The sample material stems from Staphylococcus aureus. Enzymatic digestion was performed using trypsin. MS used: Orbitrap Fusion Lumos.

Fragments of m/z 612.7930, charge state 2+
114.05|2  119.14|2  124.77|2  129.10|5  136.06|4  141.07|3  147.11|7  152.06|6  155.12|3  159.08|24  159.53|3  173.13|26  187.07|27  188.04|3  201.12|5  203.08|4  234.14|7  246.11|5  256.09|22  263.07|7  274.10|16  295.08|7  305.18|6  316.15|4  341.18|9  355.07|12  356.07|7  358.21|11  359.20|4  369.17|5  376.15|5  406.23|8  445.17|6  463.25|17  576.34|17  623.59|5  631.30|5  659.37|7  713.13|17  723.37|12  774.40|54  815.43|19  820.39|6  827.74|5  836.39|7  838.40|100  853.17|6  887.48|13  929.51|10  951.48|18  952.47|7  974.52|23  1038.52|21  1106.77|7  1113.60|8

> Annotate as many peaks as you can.
y1: 147.11
y2: 234.14
y3: 305.18
y4: 406.23
y5: 463.25
y6: 576.34
y7: 723.37
y8: 838.40
y9: 951.48
y10: 1038.52
b2: 187.07
b3: 274.10
y1-H2O: 129.10
y7-CH4SO: 659.37
y8-CH4SO: 774.40
y8-H2O: 820.39
y9-CH4SO: 887.48
y10-CH4SO: 974.52
b3-H2O: 256.09
b4-H2O: 369.17
a2: 159.08
a3: 246.11
internal-SI-CO: 173.13
internal-SI: 201.12
internal-DM[Oxidation]: 263.07
internal-SID: 316.15
internal-IDM[Oxidation]: 376.15

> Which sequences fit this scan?
DASIDM[Oxidation]LGTASK, very strong, 99%

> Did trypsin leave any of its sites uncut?
No missed sites.

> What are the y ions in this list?
y1, y2, y3, y4, y5, y6, y7, y8, y9 and y10.

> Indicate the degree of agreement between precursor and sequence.
The computed m/z is 612.7925; the error is therefore +0.9 ppm.